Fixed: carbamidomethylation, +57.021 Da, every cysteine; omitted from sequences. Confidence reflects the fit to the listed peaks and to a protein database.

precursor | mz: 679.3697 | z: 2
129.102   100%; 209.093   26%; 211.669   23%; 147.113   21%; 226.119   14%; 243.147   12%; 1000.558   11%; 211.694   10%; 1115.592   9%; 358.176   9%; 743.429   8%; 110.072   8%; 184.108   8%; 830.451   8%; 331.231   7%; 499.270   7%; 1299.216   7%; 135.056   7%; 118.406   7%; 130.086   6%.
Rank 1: NKDAVSPLSDLAK
Estimated confidence: 0.99
Mods: none
Theoretical neutral mass: 1356.7249 Da
Mass error: -0.0 ppm
Intensity explained: 67%
From protein: 2-oxoglutarate dehydrogenase E1 component (odhA, Q59106)
Position in protein: 794-806
Observed mass: 1356.725 Da
Fragment ions: y1-H2O+ 129.102, y1-NH3+ 130.086, y1+ 147.113, b2-NH3+ 226.119, b2+ 243.147, y3+ 331.231, b3+ 358.176, y7+ 743.429, y8+ 830.451, y10+ 1000.558, y11+ 1115.592

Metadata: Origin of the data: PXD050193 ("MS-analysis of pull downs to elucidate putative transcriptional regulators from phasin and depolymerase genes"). The specimen is from Cupriavidus necator H16. Recorded for this sample: strain: Re2058/pCB113 (derived from H16); material: promoter pull-down eluate from crude protein extract; medium: mineral salts medium with canola oil and urea; treatment: promoter DNA pull-down. Protease: trypsin. The measurements were made on Q Exactive HF. Multiply charged fragments may be listed at their singly charged m/z, since the data were charge-deconvoluted.